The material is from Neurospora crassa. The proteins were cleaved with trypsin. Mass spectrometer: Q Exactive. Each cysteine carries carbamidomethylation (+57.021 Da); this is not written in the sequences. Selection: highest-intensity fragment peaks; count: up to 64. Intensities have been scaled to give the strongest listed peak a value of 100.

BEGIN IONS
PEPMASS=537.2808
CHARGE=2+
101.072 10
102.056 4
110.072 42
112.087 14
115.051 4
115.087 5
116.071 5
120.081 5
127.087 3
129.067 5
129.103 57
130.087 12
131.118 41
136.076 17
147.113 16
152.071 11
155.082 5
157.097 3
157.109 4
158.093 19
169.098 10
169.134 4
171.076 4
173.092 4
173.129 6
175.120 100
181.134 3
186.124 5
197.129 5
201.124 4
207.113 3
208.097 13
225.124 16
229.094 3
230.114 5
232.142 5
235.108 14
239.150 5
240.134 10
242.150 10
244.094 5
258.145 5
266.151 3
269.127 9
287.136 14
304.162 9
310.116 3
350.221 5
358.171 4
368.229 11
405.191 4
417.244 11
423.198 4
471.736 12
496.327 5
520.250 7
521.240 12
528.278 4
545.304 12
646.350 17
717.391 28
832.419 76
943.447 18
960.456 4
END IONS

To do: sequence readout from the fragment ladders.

The precursor has m/z 537.2808 and charge 2+, which gives a neutral mass of 1072.547 Da.

From a start of water plus a proton (19.018), the y ions read from the C-terminal end:
y1 175.120: +156.102 = R
y2 304.162: +129.042 = E
y3 417.244: +113.082 = L/I
y4 545.304: +128.060 = Q
y5 646.350: +101.046 = T
y6 717.391: +71.041 = A
y7 832.419: +115.028 = D
The last y ion falls 241.14 short of MH+, which corresponds to tentatively L/I + Q, order unknown

Combined: [241.14]DATQLER. These steps give only the mass of each gap. Mass does not tell L from I, so L stands for either.

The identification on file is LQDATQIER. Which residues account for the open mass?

241.14: LQ, 241.143 by calculation
Whole peptide: calculated 1072.551 Da, measured 1072.547.

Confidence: high
Interpreted peaks: 175.12 [y1], 304.16 [y2], 417.24 [y3], 545.30 [y4], 646.35 [y5], 717.39 [y6], 832.42 [y7], 960.46 [y8], 242.15 [b2], 157.11 [y1-H2O], 158.09 [y1-NH3], 287.14 [y2-NH3], 943.45 [y8-NH3], 471.74 [y8-H2O^2+], 225.12 [b2-NH3], 528.28 [precursor-H2O^2+], 155.08 [AT-H2O internal], 173.09 [AT internal], 230.11 [TQ internal], 244.09 [QD internal], 101.07 [imm Q], 102.06 [imm E], 112.09 [imm R-NH3]